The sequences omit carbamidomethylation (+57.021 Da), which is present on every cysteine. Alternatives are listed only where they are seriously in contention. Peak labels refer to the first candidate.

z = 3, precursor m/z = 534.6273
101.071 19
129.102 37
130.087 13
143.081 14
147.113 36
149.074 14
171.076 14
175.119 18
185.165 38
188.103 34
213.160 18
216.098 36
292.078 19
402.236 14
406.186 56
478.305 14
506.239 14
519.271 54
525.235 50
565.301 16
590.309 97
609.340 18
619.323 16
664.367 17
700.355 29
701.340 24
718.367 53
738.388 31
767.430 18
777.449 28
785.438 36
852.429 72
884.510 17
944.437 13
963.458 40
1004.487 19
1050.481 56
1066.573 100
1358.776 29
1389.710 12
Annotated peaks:
- y1 +R, 175.119
- y3 +AC, 406.186
- y4 +I, 519.271
- y5 +A, 590.309
- y6 +Q, 718.367
- y12, 1389.710
- b2 +VI, 213.160
- b7, 785.438
- b8 +V, 884.510
- y6-NH3, 701.340
- b7-H2O, 767.430
- b10-NH3, 1066.573
- a2, 185.165
- immonium Q, 101.071
Proposed peptide: VIEKDISVQAIACR
Match probability: 0.99
PTMs: only the fixed ones; Elemental formula: C68H120N20O22S; Calculated mass: 1600.8607 Da; Explained intensity: 45%; Bonds covered: 7 of 13; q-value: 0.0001; From protein: C2 domain-containing protein 2 (C2CD2, Q9Y426); Position in protein: 451-464; Residues the ladder does not order: V1-I2, E3-S7, A12-C13

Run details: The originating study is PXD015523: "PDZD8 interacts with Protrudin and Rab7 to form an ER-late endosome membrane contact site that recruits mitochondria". Organism(s): Homo sapiens. Conditions of this sample: strain: HCT116; material: cells; treatment: DSP crosslinking; extract: immunoprecipitation, on-bead tryptic digest. Proteins were proteolysed with trypsin. Instrument = Q Exactive Plus. Multiply charged fragments may be listed at their singly charged m/z, since the data were charge-deconvoluted.